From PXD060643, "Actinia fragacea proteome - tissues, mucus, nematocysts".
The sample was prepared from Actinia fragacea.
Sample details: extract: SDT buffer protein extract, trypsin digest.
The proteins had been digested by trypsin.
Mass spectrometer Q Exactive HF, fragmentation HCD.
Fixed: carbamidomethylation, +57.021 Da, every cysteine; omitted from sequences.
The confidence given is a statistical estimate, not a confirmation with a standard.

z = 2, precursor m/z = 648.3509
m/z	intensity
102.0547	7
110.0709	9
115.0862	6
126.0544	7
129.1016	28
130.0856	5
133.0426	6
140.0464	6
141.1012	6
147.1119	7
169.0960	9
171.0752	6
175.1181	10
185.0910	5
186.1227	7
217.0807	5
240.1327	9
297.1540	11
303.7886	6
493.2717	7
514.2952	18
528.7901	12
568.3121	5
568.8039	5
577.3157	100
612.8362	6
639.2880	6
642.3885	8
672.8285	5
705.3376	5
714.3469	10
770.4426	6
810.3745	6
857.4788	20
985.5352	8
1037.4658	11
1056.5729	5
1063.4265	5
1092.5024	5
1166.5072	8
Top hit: AAPAQSQKPLER
Certainty: 90%
Could also be: none in contention
Calculated mass: 1294.6993 Da
Explained intensity: 62%
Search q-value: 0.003
Protein: Stabilizer of axonemal microtubules 2-like (LOC116291529, A0A6P8HFN0)
Protein positions: 218-229
Neutral mass: 1294.687 Da
Order not shown by the fragments: P9-E11
Assignments: 577.3157 (y_10++); 857.4788 (y_7); 514.2952 (y_4); 528.7901 (y_9++); 297.1540 (int(PAQ)); 175.1181 (y_1); 240.1327 (b_3); 169.0960 (int(AP)); 642.3885 (y_5); 985.5352 (y_8); 102.0547 (immonium E); 493.2717 (y_8++); 141.1012 (int(AP-CO)); 612.8362 (y_11++); 770.4426 (y_6); 115.0862 (a_2); 568.8039 (y_10-NH3++); 1056.5729 (y_9); 568.3121 (y_10-H2O++)